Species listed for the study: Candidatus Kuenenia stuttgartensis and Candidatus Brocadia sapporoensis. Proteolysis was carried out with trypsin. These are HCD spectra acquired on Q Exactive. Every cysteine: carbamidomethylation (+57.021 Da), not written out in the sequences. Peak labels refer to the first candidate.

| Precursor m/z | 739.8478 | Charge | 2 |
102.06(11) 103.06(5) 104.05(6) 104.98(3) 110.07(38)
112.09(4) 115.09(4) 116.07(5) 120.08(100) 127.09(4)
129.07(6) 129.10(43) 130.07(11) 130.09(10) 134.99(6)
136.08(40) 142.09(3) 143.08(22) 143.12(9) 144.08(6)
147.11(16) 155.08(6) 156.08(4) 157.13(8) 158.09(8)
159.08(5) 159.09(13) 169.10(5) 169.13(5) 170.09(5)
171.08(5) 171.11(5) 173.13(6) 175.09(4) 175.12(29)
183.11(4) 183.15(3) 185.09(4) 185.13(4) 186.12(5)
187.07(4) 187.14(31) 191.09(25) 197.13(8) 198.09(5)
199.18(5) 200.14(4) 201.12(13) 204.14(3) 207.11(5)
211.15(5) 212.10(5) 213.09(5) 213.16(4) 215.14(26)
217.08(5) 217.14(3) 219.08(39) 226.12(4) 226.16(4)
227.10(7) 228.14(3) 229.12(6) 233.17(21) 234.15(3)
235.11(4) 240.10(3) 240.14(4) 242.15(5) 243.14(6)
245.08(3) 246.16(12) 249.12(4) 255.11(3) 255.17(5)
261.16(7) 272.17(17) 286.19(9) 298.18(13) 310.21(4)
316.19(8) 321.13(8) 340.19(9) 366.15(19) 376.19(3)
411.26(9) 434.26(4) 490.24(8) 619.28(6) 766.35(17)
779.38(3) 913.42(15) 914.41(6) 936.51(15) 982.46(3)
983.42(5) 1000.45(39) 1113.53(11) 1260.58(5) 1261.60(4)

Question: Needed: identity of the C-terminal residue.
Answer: Arginine (R)

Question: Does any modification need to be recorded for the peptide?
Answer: No, there is none to report.

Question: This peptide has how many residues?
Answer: Number of residues: 12.

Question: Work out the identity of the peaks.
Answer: Imm-F 120.08, b2 219.08, y8 1000.45, y1 175.12, a2 191.09, b3 366.15, y6 766.35, y7 913.42, Imm-E 102.06, y9 1113.53, y4 490.24, y1-NH3 158.09, Imm-M 104.05, y5 619.28, y8-NH3 983.42, Imm-R-NH3 112.09

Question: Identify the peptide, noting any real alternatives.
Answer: SMFISFFENSNR (90%)